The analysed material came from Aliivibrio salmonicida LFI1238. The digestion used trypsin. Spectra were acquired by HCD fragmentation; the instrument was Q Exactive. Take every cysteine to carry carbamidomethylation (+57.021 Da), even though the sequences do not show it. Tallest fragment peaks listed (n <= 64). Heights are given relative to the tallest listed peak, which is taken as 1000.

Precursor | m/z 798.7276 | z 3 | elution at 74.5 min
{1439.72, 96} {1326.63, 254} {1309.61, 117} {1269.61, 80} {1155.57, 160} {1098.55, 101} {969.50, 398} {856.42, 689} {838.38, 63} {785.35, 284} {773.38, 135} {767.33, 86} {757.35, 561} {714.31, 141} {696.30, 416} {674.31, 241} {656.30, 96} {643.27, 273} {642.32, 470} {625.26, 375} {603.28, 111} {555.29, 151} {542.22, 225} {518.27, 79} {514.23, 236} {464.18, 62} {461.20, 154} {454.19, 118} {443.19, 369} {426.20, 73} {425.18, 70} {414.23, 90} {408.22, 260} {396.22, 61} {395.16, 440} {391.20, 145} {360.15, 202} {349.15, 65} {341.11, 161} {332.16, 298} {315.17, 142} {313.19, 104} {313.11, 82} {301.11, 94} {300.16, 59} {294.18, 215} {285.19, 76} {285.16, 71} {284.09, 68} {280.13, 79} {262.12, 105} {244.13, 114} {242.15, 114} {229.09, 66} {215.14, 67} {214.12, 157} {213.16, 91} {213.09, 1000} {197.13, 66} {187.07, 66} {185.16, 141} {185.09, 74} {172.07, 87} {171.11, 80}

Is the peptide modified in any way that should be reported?
Yes, the peptide carries cyclisation to pyroglutamate on the N-terminus.

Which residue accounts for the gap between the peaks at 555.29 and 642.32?
They sit 87.03 apart, and that matches serine (S) (residue mass 87.03).

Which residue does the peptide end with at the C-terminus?
Residue: lysine (K).

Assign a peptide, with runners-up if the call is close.
[Gln->pyro-Glu]-QAPDFTAAAVLGNGEIVDSFNFK
Confidence in the match: very high, 99%

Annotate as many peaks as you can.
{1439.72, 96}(y13) {1326.63, 254}(y12) {1309.61, 117}(y12-NH3) {1269.61, 80}(y11) {1155.57, 160}(y10) {1098.55, 101}(y9) {969.50, 398}(y8) {856.42, 689}(y7) {838.38, 63}(b9-H2O) {785.35, 284}(b8) {773.38, 135}(unknown) {767.33, 86}(b8-H2O) {757.35, 561}(y6) {714.31, 141}(b7) {696.30, 416}(b7-H2O) {674.31, 241}(unknown) {656.30, 96}(unknown) {643.27, 273}(b6) {642.32, 470}(y5) {625.26, 375}(b6-H2O) {603.28, 111}(PDFTAA internal) {555.29, 151}(y4) {542.22, 225}(b5) {518.27, 79}(unknown) {514.23, 236}(a5) {464.18, 62}(DSFN internal) {461.20, 154}(PDFT internal) {454.19, 118}(unknown) {443.19, 369}(unknown) {426.20, 73}(unknown) {425.18, 70}(unknown) {414.23, 90}(unknown) {408.22, 260}(y3) {396.22, 61}(unknown) {395.16, 440}(b4) {391.20, 145}(y3-NH3) {360.15, 202}(PDF internal) {349.15, 65}(SFN internal) {341.11, 161}(unknown) {332.16, 298}(unknown) {315.17, 142}(TAAA internal) {313.19, 104}(AAAV internal) {313.11, 82}(unknown) {301.11, 94}(NGE internal) {300.16, 59}(GEI internal) {294.18, 215}(y2) {285.19, 76}(unknown) {285.16, 71}(LGN internal) {284.09, 68}(unknown) {280.13, 79}(b3) {262.12, 105}(b3-H2O) {244.13, 114}(TAA internal) {242.15, 114}(AAV internal) {229.09, 66}(GNG internal) {215.14, 67}(unknown) {214.12, 157}(AAA internal) {213.16, 91}(VL internal) {213.09, 1000}(PD internal) {197.13, 66}(unknown) {187.07, 66}(GE internal) {185.16, 141}(VL-CO internal) {185.09, 74}(PD-CO internal) {172.07, 87}(GN internal) {171.11, 80}(AV internal)

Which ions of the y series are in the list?
y2, y3, y4, y5, y6, y7, y8, y9, y10, y11, y12 and y13.

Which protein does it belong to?
Thioredoxin peroxidase (VSAL_I2441, B6EK71), residues 7 to 29.